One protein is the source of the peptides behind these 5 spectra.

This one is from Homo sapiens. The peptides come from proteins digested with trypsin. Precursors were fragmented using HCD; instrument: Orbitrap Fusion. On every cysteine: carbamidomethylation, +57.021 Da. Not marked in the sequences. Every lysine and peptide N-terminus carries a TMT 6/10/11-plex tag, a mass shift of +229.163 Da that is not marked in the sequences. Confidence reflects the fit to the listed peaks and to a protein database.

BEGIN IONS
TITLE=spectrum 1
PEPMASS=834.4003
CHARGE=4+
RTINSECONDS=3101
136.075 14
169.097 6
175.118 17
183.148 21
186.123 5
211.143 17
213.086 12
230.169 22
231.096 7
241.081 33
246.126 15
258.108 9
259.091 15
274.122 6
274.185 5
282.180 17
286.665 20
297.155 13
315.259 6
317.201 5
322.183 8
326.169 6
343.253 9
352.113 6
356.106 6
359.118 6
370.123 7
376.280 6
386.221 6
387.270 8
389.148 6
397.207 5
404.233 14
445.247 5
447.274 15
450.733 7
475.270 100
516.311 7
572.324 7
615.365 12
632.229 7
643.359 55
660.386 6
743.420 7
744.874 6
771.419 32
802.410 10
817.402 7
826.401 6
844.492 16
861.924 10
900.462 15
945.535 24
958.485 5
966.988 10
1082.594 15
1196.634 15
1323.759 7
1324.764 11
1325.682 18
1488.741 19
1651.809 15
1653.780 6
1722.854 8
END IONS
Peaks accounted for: 475.270 (b_3); 643.359 (b_5); 241.081 (internal EE-H2O); 771.419 (b_6); 945.535 (y_8); 230.169 (whole tag); 183.148 (internal PL-CO); 1488.741 (y_12); 1325.682 (y_11); 282.180 (internal PLA); 175.118 (y_1); 211.143 (internal PL); 844.492 (y_7); 900.462 (b_7); 259.091 (internal EE); 1082.594 (y_9); 1196.634 (y_10); 447.274 (a_3); 1651.809 (y_13); 404.233 (b_2); 136.075 (Imm-Y); 297.155 (internal PAQ); 615.365 (a_5); 213.086 (internal DP); 966.988 (y_16++); 861.924 (y_14++); 258.108 (internal QE); 1722.854 (y_14); 387.270 (y_3); 231.096 (internal EE-CO); 516.311 (y_4); 572.324 (b_4); 817.402 (y_13-H2O++); 743.420 (a_6); 169.097 (internal AP); 826.401 (y_13++); 386.221 (b_2-H2O); 744.874 (y_12++); 326.169 (internal DPL); 445.247 (internal PLAY); 274.185 (y_2); 397.207 (internal DPLA); 958.485 (y_16-NH3++); 317.201 (b_1)
Match: SSAPAQEEEEDPLAYYENHTSQIEIVR (prob. 99%)

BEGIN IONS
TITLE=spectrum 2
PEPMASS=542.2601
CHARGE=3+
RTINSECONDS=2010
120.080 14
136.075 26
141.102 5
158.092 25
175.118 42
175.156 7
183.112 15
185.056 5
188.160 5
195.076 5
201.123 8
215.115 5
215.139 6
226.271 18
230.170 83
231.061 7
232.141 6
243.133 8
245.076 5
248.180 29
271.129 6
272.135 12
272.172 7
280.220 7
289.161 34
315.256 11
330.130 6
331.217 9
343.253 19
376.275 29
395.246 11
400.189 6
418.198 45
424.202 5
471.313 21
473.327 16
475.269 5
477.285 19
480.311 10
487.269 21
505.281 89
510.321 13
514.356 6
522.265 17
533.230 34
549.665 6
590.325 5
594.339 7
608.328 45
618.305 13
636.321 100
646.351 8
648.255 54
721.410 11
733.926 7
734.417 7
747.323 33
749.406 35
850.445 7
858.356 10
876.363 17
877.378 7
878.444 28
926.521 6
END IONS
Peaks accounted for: 636.321 (b_4); 505.281 (b_3); 230.170 (whole tag); 648.255 (y_6); 608.328 (a_4); 418.198 (y_4); 175.118 (y_1); 749.406 (b_5); 533.230 (y_5); 289.161 (y_3); 747.323 (y_7); 878.444 (b_6); 158.092 (y_1-NH3); 487.269 (b_3-H2O); 477.285 (a_3); 876.363 (y_8); 618.305 (b_4-H2O); 272.135 (y_3-NH3); 721.410 (a_5); 858.356 (y_8-H2O); 331.217 (b_1); 243.133 (internal LE); 231.061 (internal DD); 215.139 (internal LE-CO); 232.141 (y_2); 400.189 (y_4-H2O); 330.130 (internal VDD); 215.115 (y_2-NH3); 245.076 (internal DE)
Match: TSSMLEVDDEGGR (prob. 99%)

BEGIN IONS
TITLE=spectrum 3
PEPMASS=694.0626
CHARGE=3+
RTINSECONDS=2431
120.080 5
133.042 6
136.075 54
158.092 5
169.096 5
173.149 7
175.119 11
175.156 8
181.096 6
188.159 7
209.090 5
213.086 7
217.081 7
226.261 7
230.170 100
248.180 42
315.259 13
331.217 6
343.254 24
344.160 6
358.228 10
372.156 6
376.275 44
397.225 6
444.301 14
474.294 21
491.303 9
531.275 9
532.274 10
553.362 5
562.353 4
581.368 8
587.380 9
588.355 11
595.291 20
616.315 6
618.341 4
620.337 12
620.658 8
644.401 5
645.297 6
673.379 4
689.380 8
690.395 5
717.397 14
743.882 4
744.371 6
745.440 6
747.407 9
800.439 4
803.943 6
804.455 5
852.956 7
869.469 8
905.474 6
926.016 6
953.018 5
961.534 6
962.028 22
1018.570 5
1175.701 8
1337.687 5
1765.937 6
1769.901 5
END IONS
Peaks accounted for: 230.170 (whole tag); 376.275 (y_1); 343.254 (b_1); 474.294 (b_2); 315.259 (a_1); 620.337 (y_3); 588.355 (y_6++); 747.407 (y_9++); 587.380 (b_3); 491.303 (y_2); 869.469 (y_11++); 1175.701 (y_6); 852.956 (b_11++); 745.440 (b_5); 803.943 (y_10++); 133.042 (Imm-C(cam)); 905.474 (b_6); 644.401 (b_4); 800.439 (internal PTKED)
Match: LMLGTCPTKEDK (prob. 99%)

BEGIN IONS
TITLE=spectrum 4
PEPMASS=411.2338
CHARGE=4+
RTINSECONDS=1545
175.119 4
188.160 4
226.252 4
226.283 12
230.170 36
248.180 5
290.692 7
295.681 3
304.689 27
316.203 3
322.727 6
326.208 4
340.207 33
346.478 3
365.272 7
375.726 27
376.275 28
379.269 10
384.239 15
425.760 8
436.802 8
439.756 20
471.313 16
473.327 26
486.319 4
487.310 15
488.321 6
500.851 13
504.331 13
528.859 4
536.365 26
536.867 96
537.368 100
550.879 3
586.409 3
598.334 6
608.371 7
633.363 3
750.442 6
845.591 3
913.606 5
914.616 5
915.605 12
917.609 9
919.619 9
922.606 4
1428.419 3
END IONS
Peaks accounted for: 230.170 (whole tag); 340.207 (b_4++); 376.275 (y_1); 375.726 (b_5++); 304.689 (b_3++); 439.756 (b_6++); 471.313 (b_2); 487.310 (y_2-NH3); 504.331 (y_2); 608.371 (b_3); 750.442 (b_5); 295.681 (b_3-H2O++)
Match: LQHAAQMEQK (prob. 99%)

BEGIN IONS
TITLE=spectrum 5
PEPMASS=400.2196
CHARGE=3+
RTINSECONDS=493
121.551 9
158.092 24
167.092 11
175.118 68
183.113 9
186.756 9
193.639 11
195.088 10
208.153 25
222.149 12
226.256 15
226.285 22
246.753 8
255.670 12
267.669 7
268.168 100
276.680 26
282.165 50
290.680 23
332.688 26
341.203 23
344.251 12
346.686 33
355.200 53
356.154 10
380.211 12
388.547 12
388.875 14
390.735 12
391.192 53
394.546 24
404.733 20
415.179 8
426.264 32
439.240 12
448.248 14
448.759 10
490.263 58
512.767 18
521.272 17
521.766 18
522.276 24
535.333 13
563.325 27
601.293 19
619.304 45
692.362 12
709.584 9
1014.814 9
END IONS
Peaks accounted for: 175.118 (y_1); 490.263 (y_4); 355.200 (b_4++); 391.192 (y_3); 282.165 (b_3-NH3++); 619.304 (y_5); 346.686 (b_4-NH3++); 426.264 (b_2-NH3); 563.325 (b_3-NH3); 394.546 (p-NH3+++); 158.092 (y_1-NH3); 290.680 (b_3++); 404.733 (b_5++); 601.293 (y_5-H2O); 512.767 (b_7++); 448.248 (b_6++); 439.240 (b_6-H2O++); 222.149 (b_2++); 692.362 (b_4-NH3); 193.639 (b_1++); 167.092 (internal GH-CO); 195.088 (internal GH)
Match: RGHEVSER (prob. 99%)

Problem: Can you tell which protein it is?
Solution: Inositol 1,4,5-trisphosphate-gated calcium channel ITPR3 (ITPR3, Q14573).